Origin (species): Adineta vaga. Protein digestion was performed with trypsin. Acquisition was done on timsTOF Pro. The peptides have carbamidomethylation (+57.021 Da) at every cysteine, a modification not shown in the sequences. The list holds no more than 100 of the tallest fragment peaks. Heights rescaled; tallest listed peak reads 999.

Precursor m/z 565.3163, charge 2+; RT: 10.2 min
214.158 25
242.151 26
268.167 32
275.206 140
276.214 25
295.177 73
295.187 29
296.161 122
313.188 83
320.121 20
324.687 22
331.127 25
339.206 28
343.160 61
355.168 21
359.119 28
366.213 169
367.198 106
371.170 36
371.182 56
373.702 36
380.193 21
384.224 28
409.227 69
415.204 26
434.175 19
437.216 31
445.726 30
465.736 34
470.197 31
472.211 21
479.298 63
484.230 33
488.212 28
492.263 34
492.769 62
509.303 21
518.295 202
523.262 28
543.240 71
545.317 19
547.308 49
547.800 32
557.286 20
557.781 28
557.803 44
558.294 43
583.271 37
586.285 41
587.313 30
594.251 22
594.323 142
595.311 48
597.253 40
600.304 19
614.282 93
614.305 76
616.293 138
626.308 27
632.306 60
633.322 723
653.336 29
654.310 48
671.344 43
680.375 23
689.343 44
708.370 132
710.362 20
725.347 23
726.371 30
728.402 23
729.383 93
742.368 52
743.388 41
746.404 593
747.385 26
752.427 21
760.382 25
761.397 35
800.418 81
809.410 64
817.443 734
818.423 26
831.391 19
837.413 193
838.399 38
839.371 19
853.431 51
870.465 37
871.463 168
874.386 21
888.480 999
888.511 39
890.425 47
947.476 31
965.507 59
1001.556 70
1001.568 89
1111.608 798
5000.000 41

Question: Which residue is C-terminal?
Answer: Lysine, symbol K.

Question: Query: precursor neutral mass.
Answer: The value is 1128.618 Da, the product of (m/z − 1.00728) and 2.

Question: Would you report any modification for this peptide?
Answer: No.

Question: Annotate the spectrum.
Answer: {"214.16": "a2", "242.15": "b2", "275.21": "y2", "295.18": "b3-H2O", "296.16": "b3-NH3", "313.19": "b3", "343.16": "internal-LDN", "359.12": "internal-DNE", "366.21": "b4-H2O", "367.20": "b4-NH3", "373.70": "y6++", "384.22": "b4", "409.23": "y7++", "479.30": "b5-H2O", "492.26": "b9++", "492.77": "y9-NH3++", "518.30": "y4", "594.32": "b6-H2O", "595.31": "b6-NH3", "616.29": "y5-NH3", "633.32": "y5", "708.37": "b7-H2O", "726.37": "b7", "728.40": "y6-H2O", "729.38": "y6-NH3", "746.40": "y6", "800.42": "y7-NH3", "817.44": "y7", "837.41": "b8-H2O", "838.40": "b8-NH3", "870.47": "y8-H2O", "871.46": "y8-NH3", "888.48": "y8", "965.51": "b9-H2O", "1001.57": "y9"}

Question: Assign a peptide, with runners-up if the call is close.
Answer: QIAALDNEKK
Confidence: 0.99

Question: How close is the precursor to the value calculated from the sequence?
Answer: Calculated m/z 565.3142 implies an error of +3.7 ppm.

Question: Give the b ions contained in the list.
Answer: b2, b3, b4, b7 and b9.